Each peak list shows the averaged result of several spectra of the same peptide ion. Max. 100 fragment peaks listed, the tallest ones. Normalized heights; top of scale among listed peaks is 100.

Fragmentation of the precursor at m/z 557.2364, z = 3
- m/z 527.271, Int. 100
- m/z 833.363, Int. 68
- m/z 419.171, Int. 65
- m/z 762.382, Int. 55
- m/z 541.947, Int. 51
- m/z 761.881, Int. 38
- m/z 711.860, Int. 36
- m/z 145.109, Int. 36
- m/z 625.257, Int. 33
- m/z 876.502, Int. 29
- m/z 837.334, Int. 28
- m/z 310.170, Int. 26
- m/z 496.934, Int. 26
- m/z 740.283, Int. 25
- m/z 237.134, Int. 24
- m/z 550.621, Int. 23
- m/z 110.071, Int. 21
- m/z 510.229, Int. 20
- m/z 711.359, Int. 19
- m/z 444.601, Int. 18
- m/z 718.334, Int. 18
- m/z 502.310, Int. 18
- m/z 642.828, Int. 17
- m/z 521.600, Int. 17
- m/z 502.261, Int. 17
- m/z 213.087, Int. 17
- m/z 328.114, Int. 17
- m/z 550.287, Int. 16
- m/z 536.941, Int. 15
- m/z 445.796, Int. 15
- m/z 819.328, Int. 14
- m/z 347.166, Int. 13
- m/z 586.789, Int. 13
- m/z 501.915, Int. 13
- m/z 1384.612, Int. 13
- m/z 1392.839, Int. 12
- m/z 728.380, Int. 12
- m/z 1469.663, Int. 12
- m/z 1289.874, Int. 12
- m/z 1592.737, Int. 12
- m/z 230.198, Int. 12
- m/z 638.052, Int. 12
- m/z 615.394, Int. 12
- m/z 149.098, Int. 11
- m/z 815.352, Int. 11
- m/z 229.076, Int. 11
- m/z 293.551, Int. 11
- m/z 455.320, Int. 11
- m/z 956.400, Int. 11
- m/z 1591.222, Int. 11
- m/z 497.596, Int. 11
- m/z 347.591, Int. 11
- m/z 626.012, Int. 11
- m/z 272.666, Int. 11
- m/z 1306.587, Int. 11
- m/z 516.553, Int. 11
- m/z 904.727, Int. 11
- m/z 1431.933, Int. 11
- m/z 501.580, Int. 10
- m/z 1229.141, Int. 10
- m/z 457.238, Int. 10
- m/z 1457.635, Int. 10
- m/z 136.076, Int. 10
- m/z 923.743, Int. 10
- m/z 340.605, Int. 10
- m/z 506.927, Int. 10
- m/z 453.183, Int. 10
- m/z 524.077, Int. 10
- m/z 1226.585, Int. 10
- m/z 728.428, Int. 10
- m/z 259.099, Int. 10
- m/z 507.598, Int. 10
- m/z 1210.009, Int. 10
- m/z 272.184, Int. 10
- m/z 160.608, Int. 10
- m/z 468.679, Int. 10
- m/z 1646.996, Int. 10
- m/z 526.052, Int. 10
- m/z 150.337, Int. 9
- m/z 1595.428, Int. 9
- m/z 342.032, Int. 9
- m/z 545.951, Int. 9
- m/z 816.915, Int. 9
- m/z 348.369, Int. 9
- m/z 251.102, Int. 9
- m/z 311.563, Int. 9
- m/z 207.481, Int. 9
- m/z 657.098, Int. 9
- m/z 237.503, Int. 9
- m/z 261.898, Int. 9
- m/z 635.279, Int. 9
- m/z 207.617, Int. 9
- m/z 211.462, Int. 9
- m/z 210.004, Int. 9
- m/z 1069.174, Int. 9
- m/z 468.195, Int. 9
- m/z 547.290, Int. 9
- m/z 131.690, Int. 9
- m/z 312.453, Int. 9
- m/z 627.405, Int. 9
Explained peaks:
y3 +GDR: 347.166
y4 +Y: 510.229
y5 +D: 625.257
y6 +D: 740.283
y7 +P: 837.334
y7++: 419.171
b3 +[iTRAQ4plex]-LDE: 502.261
b5 +TD: 718.334
b6 +D: 833.363
y7-H2O: 819.328
b6-H2O: 815.352
a1: 230.198
int. DDP: 328.114
Y immonium: 136.076
tag ion: 145.109
ID: [iTRAQ4plex]-LDETDDPDDYGDR, probability 99%
Chemical formula: C65[13C]3H100N17[15N]O31 | Cleavages seen: 7 of 12

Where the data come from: Species of origin: Plasmodium falciparum. Fragmentation method: HCD.